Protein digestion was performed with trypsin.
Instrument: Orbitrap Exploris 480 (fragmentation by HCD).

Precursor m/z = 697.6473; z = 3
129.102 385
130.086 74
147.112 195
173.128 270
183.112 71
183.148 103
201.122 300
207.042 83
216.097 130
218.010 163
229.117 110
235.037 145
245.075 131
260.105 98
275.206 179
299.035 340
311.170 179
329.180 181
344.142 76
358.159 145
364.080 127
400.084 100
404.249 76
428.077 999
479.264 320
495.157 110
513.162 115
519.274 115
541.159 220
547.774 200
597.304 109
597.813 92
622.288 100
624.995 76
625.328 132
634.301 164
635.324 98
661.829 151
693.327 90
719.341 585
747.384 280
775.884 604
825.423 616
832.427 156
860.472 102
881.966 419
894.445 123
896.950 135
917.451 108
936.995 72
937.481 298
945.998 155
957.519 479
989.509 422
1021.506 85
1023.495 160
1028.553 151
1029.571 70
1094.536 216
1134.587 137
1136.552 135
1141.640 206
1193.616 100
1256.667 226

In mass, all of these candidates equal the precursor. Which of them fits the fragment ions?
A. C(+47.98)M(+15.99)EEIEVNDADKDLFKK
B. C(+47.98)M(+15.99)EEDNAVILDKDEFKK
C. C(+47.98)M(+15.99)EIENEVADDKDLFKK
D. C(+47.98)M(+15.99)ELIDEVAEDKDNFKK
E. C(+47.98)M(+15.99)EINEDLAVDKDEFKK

Chosen: D (C(+47.98)M(+15.99)ELIDEVAEDKDNFKK).

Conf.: 0.90
Peak labels: 129.102 y1-H2O | 130.086 y1-NH3 | 147.112 y1 | 235.037 b2-CH4SO | 275.206 y2 | 299.035 b2 | 344.142 int DEV | 358.159 int IDE | 364.080 b3-CH4SO | 400.084 a3 | 428.077 b3 | 513.162 a4 | 541.159 b4 | 547.774 y9^2 | 597.304 y10^2 | 661.829 y11^2 | 719.341 y12^2 | 775.884 y13^2 | 832.427 y14^2 | 896.950 y15^2 | 1023.495 y8 | 1094.536 y9 | 1193.616 y10